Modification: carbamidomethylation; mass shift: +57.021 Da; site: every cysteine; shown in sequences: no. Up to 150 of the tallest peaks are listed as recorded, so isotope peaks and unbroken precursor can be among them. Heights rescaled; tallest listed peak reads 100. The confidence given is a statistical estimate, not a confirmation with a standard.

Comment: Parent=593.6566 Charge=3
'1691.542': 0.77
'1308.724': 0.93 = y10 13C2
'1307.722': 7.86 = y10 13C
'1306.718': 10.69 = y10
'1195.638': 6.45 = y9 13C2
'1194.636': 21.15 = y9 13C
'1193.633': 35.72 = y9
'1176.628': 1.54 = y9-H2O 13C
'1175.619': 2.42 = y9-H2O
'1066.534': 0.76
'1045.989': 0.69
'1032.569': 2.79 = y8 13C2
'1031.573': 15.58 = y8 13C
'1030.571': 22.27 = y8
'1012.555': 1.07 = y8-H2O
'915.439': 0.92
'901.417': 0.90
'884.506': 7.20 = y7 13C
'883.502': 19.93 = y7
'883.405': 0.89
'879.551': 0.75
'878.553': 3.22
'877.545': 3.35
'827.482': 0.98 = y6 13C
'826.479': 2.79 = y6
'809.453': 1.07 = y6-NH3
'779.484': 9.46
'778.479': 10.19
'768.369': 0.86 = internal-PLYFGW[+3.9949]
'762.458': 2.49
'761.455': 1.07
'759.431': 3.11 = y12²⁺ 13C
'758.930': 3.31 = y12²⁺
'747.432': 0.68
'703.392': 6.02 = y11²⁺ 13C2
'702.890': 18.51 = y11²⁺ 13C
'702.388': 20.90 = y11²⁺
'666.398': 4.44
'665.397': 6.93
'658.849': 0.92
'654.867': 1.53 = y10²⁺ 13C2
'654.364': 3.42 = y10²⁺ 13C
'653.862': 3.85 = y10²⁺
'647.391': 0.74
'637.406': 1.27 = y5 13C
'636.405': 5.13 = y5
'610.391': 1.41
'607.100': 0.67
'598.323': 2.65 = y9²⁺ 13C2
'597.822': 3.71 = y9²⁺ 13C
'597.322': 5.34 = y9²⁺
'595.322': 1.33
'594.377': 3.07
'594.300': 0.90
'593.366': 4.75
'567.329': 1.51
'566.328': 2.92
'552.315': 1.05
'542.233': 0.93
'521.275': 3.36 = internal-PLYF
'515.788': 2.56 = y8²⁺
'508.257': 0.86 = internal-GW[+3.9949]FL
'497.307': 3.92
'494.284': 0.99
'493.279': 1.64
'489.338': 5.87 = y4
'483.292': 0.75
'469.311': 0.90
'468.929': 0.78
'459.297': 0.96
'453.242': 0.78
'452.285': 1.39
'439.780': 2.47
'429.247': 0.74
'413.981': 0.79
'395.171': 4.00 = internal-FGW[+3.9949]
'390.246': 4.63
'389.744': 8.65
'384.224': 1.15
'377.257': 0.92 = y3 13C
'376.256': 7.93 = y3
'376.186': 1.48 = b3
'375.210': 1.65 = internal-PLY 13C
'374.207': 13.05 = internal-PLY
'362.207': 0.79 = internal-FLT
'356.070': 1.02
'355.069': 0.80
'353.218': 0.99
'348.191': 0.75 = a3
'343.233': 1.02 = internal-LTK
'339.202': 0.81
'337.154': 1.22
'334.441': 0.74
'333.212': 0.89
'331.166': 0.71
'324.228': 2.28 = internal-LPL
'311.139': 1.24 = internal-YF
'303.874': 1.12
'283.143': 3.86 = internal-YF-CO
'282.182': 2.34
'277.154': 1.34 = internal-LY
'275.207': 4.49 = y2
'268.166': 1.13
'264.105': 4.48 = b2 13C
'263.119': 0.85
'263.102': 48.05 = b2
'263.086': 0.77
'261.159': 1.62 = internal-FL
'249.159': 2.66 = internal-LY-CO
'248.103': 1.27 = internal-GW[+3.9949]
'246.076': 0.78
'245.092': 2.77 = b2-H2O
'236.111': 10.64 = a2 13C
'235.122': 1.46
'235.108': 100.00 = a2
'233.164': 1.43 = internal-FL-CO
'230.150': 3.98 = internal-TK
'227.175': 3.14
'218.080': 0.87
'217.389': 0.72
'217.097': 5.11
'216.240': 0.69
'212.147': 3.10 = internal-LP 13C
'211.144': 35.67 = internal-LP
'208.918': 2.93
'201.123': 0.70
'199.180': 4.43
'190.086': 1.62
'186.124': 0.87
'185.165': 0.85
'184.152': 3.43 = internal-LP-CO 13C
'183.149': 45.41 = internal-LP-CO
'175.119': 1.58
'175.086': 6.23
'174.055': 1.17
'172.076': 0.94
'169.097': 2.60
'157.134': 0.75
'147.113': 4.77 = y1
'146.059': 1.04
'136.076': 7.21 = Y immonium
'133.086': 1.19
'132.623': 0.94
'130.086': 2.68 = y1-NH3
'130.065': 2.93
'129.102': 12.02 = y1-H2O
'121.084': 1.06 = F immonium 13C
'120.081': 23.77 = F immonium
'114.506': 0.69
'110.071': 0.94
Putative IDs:
- DFLPLYFGW[+3.9949]FLTKK, probability 90%
Modified residues: oxidation to kynurenine on W9
Backbone bonds with an ion: 12 of 13
Measured neutral mass: 1777.948 Da
Order taken from the database: D1-F2

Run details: Source organism: Homo sapiens. The proteins underwent trypsin digestion. Tandem mass spectra were obtained on Q Exactive by means of HCD fragmentation.